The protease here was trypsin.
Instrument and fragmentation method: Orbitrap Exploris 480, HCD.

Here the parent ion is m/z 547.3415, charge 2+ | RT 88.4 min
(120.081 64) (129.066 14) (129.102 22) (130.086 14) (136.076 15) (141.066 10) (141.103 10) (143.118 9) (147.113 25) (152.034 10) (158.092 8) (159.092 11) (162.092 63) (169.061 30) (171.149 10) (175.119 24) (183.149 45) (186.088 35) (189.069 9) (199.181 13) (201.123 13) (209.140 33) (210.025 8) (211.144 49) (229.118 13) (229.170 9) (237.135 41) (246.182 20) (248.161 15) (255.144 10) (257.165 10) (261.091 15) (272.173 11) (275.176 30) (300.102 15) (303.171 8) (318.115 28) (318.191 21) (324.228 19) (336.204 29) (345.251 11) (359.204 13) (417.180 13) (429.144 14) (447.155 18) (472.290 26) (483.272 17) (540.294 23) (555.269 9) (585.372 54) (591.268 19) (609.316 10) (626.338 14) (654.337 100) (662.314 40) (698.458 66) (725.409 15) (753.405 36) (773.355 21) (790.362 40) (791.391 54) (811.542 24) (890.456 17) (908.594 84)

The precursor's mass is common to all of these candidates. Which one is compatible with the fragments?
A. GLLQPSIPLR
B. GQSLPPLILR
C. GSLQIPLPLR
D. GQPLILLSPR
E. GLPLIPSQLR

Choice D (GQPLILLSPR). Matches among the b and y ions: 2 for A, 3 for B, 1 for C, 9 for D and 1 for E.

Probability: 99%
Peak labels:
* 908.59 = y8
* 698.46 = y6
* 585.37 = y5
* 186.09 = b2
* 169.06 = b2-NH3
* 472.29 = y4
* 811.54 = y7
* 175.12 = y1
* 324.23 = int PLI
* 359.20 = y3
* 272.17 = y2
* 255.14 = a3
* 158.09 = a2
Probable co-eluting peptide: HVVFGNVVEGMEVVK [z=3] - y1 147.11, b2 237.14, y2 246.18, b3 336.20, y3 345.25, b4 483.27, b5 540.29, b6 654.34, b7 753.41